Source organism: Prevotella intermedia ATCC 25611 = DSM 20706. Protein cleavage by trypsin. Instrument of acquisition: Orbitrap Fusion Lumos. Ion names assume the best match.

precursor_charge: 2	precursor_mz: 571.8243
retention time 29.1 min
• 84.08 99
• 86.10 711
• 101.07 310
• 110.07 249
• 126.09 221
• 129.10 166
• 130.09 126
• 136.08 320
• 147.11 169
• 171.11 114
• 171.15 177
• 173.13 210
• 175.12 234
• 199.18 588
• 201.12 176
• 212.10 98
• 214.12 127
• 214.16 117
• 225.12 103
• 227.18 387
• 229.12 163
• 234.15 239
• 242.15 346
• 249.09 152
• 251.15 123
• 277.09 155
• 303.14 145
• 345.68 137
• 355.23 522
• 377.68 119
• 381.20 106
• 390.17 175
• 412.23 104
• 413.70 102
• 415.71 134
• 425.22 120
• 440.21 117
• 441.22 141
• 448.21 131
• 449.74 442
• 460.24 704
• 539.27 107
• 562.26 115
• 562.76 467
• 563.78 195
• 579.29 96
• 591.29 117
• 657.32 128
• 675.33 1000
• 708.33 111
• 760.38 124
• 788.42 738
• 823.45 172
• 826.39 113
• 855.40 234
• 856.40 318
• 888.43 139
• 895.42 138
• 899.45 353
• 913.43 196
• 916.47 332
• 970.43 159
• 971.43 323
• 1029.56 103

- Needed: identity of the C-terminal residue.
  That is lysine (K).

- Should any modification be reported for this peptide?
  No reportable modification.

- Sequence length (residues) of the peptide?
  Length: 11 residues.

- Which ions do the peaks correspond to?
  147.11 = y1 | 234.15 = y2 | 460.24 = y4 | 675.33 = y7 | 788.42 = y8 | 916.47 = y9 | 1029.56 = y10 | 227.18 = b2 | 355.23 = b3 | 129.10 = y1-18 | 130.09 = y1-17 | 657.32 = y7-18 | 899.45 = y9-17 | 449.74 = y9-18^2 | 199.18 = a2 | 171.11 = int(LG) | 214.16 = int(LQ-28) | 242.15 = int(LQ) | 84.08 = imm(K-17) | 86.10 = imm(L/I) | 101.07 = imm(Q)

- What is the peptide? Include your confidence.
  1. ILQLGGTPESK (99%)

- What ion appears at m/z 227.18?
  m/z 227.18 corresponds to b2, i.e. the first 2 residues (IL), charge 1+.

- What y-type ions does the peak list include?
  y1, y2, y4, y7, y8, y9 and y10.

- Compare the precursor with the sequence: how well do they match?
  Since the calculated m/z is 571.8244, the error works out to -0.2 ppm.

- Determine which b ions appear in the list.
  b2 and b3.